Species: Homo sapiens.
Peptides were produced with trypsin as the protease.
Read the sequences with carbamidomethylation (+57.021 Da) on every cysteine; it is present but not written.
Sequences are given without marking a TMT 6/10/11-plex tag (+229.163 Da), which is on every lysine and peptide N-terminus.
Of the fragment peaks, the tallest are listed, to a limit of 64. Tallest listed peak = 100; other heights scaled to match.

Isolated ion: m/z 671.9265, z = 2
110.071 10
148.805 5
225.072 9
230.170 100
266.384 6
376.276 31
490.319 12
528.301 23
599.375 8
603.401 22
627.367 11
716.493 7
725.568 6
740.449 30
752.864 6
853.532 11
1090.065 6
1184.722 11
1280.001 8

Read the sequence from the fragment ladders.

The precursor's neutral mass is 1341.838 Da, given m/z 671.9265 and charge 2+.

y series | from C-terminus | start H2O + H+ (19.018):
y1 376.276: +357.258 = K(+229.16)
y2 490.319: +114.043 = N
y3 603.401: +113.082 = L/I
y4 716.493: +113.092 = L/I
Beyond the last y ion, up to the whole peptide (MH+): 626.35 = a gap that this step does not resolve

b fragments, read from the N-terminus, starting with one proton (1.007):
b 528.301: +527.294 = a gap that this step does not resolve
b 627.367: +99.066 = V
b 740.449: +113.082 = L/I
b 853.532: +113.083 = L/I
From the final b ion to the full peptide (MH+, water subtracted): 471.30 = a gap that could be K(+229.16) + N

So far the sequence reads [527.294]VLLNK, with masses in place of the unread parts. Any L could be I.

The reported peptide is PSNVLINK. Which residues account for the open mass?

527.294 Da is [+229.1629]-PSN, whose residues add up to 527.291.
The whole peptide comes to 1341.839 Da, against 1341.838 measured.

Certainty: 99%
Peak annotations: 376.28 (y1) | 490.32 (y2) | 603.40 (y3) | 716.49 (y4) | 528.30 (b3) | 627.37 (b4) | 740.45 (b5) | 853.53 (b6) | 599.38 (a4) | 230.17 (whole tag)